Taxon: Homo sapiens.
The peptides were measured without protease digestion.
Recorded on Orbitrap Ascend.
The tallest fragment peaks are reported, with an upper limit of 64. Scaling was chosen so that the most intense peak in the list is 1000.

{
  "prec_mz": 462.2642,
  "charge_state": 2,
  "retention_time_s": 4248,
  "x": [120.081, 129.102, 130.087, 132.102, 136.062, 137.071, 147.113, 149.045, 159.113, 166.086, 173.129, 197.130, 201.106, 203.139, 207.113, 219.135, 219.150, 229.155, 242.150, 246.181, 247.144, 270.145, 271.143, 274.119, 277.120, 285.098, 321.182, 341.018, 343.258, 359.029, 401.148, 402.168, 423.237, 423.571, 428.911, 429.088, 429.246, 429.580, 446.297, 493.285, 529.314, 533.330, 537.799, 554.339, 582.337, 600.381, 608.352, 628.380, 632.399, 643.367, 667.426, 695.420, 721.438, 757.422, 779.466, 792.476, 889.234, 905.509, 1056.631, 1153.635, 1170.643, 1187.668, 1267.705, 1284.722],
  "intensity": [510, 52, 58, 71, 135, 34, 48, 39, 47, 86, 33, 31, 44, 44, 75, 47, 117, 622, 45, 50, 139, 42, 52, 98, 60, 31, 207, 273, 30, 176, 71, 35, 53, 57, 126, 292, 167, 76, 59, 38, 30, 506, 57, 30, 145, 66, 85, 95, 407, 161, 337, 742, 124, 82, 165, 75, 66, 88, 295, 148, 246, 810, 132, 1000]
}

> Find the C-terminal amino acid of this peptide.
Lysine (K).

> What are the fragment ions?
120.081: Imm-F
129.102: y1-H2O
130.087: y1-NH3
147.113: y1
229.155: y2-NH3
246.181: y2
274.119: b3-H2O
446.297: y4
533.330: y5
632.399: y6
779.466: y7

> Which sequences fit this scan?
GSFVSSLVK (prob. 99%)